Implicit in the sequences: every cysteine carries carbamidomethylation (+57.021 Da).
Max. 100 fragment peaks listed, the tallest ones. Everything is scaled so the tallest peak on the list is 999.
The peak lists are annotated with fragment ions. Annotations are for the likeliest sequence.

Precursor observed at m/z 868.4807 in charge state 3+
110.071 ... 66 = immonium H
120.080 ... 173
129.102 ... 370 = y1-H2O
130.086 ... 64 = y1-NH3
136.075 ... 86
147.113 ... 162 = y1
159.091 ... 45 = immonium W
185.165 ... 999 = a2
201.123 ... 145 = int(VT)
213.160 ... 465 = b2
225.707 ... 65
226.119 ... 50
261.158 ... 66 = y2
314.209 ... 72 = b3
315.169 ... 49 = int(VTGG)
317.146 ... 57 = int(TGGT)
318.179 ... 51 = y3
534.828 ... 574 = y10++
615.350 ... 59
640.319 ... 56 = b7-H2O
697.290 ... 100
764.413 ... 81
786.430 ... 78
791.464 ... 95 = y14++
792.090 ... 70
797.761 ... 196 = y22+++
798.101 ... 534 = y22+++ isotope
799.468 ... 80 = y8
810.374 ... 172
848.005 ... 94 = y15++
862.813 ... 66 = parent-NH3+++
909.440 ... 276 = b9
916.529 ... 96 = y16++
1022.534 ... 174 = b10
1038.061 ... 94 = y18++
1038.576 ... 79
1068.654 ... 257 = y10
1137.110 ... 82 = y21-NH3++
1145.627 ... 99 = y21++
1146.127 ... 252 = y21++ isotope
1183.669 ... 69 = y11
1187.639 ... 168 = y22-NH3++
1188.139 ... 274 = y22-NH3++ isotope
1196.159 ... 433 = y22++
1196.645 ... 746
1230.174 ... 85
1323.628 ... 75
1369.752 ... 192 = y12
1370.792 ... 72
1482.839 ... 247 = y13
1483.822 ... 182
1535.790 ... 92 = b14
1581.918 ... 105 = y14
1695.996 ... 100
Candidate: LVTGGTENHLVLWDLRPLGLTGNK
Chance of being right: 0.99
Precursor error: -1.1 ppm | Matched intensity: 76% | Cleavages seen: 14 of 23 | Taxon: Solanum lycopersicum | Observed mass: 2602.420 Da | Order taken from the database: L1-V2, G4-T6, E7-N8, L15-R16, P17-T21

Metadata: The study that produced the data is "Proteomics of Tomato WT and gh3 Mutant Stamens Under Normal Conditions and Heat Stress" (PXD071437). Sampled organism(s): Solanum lycopersicum. Conditions of this sample: strain: Micro-Tom; material: stamens from 10 mm floral buds. Proteins were cut into peptides with trypsin. The measurements were made on Q Exactive.